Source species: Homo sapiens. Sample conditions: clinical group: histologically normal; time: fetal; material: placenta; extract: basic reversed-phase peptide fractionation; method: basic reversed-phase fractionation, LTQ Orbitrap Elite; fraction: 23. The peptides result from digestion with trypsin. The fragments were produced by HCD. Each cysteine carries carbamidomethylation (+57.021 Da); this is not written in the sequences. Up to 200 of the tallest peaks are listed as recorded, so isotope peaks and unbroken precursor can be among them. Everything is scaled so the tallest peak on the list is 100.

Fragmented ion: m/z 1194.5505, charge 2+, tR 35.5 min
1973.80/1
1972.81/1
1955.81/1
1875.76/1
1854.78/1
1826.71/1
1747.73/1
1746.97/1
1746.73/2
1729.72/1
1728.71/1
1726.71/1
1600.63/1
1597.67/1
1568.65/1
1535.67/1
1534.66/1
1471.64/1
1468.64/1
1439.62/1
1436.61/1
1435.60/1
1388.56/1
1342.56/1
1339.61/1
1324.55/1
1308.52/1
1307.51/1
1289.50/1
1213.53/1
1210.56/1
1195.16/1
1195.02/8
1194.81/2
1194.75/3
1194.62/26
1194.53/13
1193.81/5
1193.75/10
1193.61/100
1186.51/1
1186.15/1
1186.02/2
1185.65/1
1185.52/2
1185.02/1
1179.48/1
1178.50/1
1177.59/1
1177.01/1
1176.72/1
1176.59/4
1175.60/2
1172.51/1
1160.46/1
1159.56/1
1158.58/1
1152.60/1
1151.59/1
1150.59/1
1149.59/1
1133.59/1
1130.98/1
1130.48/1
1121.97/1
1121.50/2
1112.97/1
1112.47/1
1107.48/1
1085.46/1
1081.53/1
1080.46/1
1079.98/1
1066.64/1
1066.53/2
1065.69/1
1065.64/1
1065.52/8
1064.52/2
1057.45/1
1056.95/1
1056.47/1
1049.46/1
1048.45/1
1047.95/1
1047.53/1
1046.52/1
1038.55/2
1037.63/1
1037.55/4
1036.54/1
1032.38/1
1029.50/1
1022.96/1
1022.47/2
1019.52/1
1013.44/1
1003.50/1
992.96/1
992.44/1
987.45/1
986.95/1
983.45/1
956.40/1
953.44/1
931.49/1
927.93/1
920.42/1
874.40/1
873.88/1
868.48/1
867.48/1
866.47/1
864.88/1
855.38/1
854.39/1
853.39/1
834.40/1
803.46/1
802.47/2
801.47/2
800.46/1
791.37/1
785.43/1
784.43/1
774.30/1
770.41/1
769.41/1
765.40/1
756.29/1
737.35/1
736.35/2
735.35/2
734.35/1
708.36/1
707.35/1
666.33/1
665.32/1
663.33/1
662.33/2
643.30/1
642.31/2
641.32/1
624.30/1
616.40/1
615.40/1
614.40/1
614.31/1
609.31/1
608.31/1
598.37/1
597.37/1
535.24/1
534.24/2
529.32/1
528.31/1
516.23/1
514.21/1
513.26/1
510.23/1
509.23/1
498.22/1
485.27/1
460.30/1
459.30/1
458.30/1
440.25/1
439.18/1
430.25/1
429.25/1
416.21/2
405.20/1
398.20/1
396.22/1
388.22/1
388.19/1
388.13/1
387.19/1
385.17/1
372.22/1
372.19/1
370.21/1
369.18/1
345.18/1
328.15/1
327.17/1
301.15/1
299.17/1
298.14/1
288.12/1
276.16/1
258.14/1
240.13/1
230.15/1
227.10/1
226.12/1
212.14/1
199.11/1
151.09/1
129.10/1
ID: KTDAPQ[Deamidated]PDVKEEEEEKEEEK (prob. 0.99)
Chemical formula: C99H158N24O44
Monoisotopic mass: 2387.0864 Da
Precursor error: +0.0 ppm
Intensity explained: 11%
Bond coverage: 14 of 19
Protein match: Calnexin (CANX, P27824)
Location: 516-535
Protein's organism: Homo sapiens
Observed mass: 2387.086 Da
Stretches of unproven order: K1-T2, P7-D8, V9-E11
Fragment matches: 129.10 = y1-18 | 212.14 = b2-18 | 230.15 = b2 | 258.14 = y2-18 | 276.16 = y2 | 288.12 = int(TDA) | 298.14 = int(APQ[Deamidated]) | 327.17 = b3-18 | 328.15 = b3-17 | 345.18 = b3 | 385.17 = int(TDAP) | 387.19 = y3-18 | 388.13 = int(EEE) | 388.19 = y3-18 13C | 388.22 = a4 | 398.20 = b4-18 | 405.20 = y3 | 416.21 = b4 | 439.18 = int(PQ[Deamidated]PD) | 440.25 = int(PDVK) | 485.27 = a5 | 513.26 = b5 | 516.23 = y4-18 | 534.24 = y4 | 535.24 = y4 13C | 614.31 = a6 | 624.30 = b6-18 | 642.31 = b6 | 662.33 = y5 | 854.39 = b8 | 855.38 = b15-17^2 | 920.42 = y7 | 927.93 = b16^2 | 983.45 = b17-18^2 | 986.95 = y16^2 | 987.45 = y16^2 13C | 1022.47 = y17^2 | 1022.96 = y17^2 13C | 1049.46 = y8 | 1064.52 = b10-17 | 1079.98 = y18^2 | 1121.50 = b19^2 | 1178.50 = y9